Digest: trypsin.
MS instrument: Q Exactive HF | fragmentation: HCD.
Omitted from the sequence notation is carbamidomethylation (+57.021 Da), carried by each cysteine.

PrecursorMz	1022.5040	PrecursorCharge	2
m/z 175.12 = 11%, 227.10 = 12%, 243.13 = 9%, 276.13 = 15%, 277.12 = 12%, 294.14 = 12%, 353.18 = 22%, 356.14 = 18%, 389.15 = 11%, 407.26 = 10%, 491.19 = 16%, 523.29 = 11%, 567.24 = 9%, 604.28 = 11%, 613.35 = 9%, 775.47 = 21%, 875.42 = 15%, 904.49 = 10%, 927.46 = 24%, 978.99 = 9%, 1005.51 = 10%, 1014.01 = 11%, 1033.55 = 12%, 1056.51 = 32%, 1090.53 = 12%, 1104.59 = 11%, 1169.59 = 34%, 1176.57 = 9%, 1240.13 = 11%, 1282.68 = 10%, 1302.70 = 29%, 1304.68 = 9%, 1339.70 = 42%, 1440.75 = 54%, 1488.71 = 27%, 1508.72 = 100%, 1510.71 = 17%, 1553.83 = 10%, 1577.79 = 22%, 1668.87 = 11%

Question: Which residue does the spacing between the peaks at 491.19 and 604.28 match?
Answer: The gap is 113.09, which matches leucine or isoleucine (L/I), residue mass 113.08.

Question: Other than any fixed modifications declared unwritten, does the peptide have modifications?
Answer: None.

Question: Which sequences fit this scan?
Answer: SKCDITGLIEGQEYKFR - good, 90%

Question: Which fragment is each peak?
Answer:
  175.12 y1
  243.13 internal IE
  389.15 internal CDI
  491.19 b4
  604.28 b5
  613.35 y4
  875.42 b8
  927.46 y7
  978.99 y16^2+
  1014.01 precursor-17^2+
  1056.51 y8
  1169.59 y9
  1282.68 y10
  1339.70 y11
  1440.75 y12
  1553.83 y13
  1668.87 y14

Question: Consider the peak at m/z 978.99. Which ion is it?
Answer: The ion observed at m/z 978.99 is y16^2+. It represents the last 16 residues (KCDITGLIEGQEYKFR), charge 2+.

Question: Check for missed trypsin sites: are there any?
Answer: The chain stayed uncut after K2 and K15, which makes 2.

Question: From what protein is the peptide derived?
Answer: Titin (Ttn, A2ASS6), residues 17041 to 17057.